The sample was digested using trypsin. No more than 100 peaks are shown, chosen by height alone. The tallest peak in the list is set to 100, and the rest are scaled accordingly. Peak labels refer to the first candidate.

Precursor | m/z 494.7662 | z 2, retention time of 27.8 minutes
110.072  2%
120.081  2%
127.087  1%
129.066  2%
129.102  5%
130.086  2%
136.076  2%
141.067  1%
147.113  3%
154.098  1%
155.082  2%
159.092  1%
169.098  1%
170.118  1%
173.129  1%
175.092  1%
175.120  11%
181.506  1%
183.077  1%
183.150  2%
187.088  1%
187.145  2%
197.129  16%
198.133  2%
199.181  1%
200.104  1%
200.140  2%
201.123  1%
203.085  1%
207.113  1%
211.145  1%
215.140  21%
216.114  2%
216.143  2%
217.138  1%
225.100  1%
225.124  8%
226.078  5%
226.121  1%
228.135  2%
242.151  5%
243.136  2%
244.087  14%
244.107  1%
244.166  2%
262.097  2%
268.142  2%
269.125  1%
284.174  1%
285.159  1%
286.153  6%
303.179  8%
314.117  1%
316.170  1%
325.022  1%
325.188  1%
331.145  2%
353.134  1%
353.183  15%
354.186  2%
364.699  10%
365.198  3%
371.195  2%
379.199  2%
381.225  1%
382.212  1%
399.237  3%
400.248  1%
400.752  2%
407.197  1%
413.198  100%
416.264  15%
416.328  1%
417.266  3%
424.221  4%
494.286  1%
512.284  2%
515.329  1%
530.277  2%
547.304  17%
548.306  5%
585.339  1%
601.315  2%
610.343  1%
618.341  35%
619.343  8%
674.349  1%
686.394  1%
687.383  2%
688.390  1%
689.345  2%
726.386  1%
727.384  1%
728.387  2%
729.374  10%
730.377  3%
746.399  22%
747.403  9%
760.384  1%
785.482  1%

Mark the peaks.
175.120 y1
303.179 y2
416.264 y3
547.304 y4
618.341 y5
746.399 y6
243.136 b2
371.195 b3
286.153 y2-17
399.237 y3-17
530.277 y4-17
601.315 y5-17
729.374 y6-17
225.124 b2-18
353.183 b3-18
424.221 b4-18
215.140 a2
175.092 internal-AM-28
200.104 internal-QA
203.085 internal-AM
242.151 internal-LQ
316.170 internal-AML
331.145 internal-QAM
216.143 a2 isotope
354.186 b3-18 isotope
417.266 y3 isotope
548.306 y4 isotope
619.343 y5 isotope
730.377 y6-17 isotope
747.403 y6 isotope

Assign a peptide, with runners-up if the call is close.
  ELQAMLQR (99%)

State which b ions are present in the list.
b2 and b3.

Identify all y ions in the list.
y1, y2, y3, y4, y5 and y6.

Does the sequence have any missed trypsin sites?
Zero missed sites.

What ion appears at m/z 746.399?
m/z 746.399 = y6; the last 6 residues (QAMLQR), charge 1+.